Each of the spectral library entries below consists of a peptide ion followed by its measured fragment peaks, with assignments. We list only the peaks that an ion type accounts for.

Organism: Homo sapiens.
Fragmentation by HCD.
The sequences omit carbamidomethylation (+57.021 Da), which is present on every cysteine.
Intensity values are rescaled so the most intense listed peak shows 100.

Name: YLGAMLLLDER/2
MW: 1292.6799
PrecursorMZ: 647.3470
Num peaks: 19
104.053 2 M immonium
136.076 100 Y immonium
175.119 16 y1
242.150 3 int. LGA
249.160 90 a2
260.106 6 int. GAM
277.155 18 b2
304.162 38 y2
334.176 22 b3
373.190 9 int. LGAM
405.211 3 b4
419.189 6 y3
532.273 13 y4
645.355 28 y5
758.441 24 y6
889.482 26 y7
960.514 12 y8
1017.540 97 y9
1130.619 6 y10
Chance of being right: 0.99

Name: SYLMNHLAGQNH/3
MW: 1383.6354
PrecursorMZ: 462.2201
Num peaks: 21
110.072 18 H immonium
129.066 5 int. AG
136.076 16 Y immonium
156.077 16 y1
217.137 12 int. LM-CO
223.108 100 a2
245.132 5 int. LM
251.103 16 b2
270.120 7 y2
383.151 5 int. MNH
388.694 8 y7²⁺
445.715 9 y8²⁺
455.201 9 y4
496.234 7 int. LMNH
502.724 6 y9-NH3²⁺
511.237 11 y9²⁺
526.238 20 y5
559.267 9 y10-NH3²⁺
567.779 22 y10²⁺
639.323 14 y6
776.381 5 y7
Chance of being right: 0.99